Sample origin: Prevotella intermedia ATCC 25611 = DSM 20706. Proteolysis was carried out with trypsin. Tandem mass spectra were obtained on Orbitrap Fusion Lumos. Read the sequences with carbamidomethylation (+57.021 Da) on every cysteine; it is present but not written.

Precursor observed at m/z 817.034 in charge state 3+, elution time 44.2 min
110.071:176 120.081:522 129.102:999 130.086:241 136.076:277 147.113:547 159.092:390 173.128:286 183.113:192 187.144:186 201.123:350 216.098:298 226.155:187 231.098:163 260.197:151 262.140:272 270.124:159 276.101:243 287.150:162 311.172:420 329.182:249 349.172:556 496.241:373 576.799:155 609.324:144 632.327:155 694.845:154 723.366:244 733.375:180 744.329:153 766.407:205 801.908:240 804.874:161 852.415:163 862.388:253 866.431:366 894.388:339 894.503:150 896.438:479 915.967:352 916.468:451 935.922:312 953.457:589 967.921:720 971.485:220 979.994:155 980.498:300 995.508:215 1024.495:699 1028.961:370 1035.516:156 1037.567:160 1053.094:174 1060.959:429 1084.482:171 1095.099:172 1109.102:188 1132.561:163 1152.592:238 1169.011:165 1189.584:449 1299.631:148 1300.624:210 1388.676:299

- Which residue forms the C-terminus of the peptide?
  K, lysine.

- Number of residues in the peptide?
  20 residues long.

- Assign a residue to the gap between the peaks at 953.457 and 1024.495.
  The two peaks differ by 71.038; this matches alanine (A), residue mass 71.037.

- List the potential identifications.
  {"LSQWFDEDEM(+15.99)KATENLFSDK": "99%"}

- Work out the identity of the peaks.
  [(147.113, "y1"), (262.140, "y2"), (349.172, "y3"), (496.241, "y4"), (609.324, "y5"), (723.366, "y6"), (852.415, "y7"), (953.457, "y8"), (1024.495, "y9"), (1152.592, "y10"), (576.799, "y10(2+)"), (1299.631, "y11"), (894.388, "y15(2+)"), (967.921, "y16(2+)"), (1060.959, "y17(2+)"), (201.123, "b2"), (329.182, "b3"), (129.102, "y1-18"), (130.086, "y1-17"), (862.388, "y15-64(2+)"), (935.922, "y16-64(2+)"), (1028.961, "y17-64(2+)"), (183.113, "b2-18"), (311.172, "b3-18"), (173.128, "a2"), (216.098, "internal SQ"), (231.098, "internal TE"), (120.081, "F immonium"), (159.092, "W immonium"), (1300.624, "y11 13C")]
Likely interfering peptide: LTM(+15.99)QQVETIAQGHVYTGEDALK (3+, m/z 816.74): y2 260.197, y6 632.327, y7 733.375, y8 896.438, y9 995.508, y10 1132.561, y11 1189.584, y13 1388.676